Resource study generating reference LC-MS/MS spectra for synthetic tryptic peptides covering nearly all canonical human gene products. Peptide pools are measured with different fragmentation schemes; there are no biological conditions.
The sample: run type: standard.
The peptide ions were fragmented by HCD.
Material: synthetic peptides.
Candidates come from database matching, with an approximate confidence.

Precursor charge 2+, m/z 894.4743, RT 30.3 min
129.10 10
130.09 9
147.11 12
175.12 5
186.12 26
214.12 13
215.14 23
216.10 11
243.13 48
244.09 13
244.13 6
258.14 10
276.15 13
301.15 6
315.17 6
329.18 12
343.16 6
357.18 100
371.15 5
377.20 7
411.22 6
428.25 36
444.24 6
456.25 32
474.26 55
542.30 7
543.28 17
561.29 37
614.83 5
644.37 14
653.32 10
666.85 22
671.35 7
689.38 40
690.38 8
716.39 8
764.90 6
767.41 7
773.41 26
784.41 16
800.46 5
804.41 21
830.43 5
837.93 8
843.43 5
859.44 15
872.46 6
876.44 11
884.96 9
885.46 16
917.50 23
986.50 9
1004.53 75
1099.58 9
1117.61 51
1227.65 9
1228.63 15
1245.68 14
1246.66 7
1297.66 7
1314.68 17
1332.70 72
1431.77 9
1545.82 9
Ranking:
* LENVSQLSLDKSPTEK, probability 99%
PTMs: none
Theoretical neutral mass: 1786.9313 Da
Error: +1.6 ppm
Matched intensity: 90%
Bonds covered: 15 of 15
Observed mass: 1786.934 Da
Order taken from the database: none
Fragment matches: 357.18 b3 | 1004.53 y9 | 1332.70 y12 | 474.26 y4 | 1117.61 y10 | 243.13 b2 | 689.38 y6 | 561.29 y5 | 428.25 a4 | 456.25 b4 | 773.41 y14²⁺ | 186.12 NV-CO internal | 917.50 y8 | 215.14 a2 | 666.85 y12²⁺ | 804.41 y7 | 1314.68 b12 | 543.28 b5 | 885.46 p-H2O²⁺ | 784.41 b7 | 1228.63 y11-NH3 | 1245.68 y11 | 214.12 NV internal | 244.09 EN internal | 276.15 y2 | 147.11 y1 | 329.18 a3 | 216.10 SQ internal | 129.10 y1-H2O | 653.32 b6-H2O | 258.14 y2-H2O | 1099.58 b10 | 1431.77 y13 | 1545.82 y14 | 1227.65 b11 | 130.09 y1-NH3 | 986.50 y9-H2O | 837.93 y15²⁺ | 716.39 y13²⁺ | 671.35 b6 | 767.41 b7-NH3 | 1297.66 b12-NH3 | 377.20 y3 | 301.15 NVS internal | 343.16 ENV internal | 315.17 VSQ internal | 444.24 SLDK internal | 764.90 y14-NH3²⁺ | 244.13 DK internal | 614.83 y11-NH3²⁺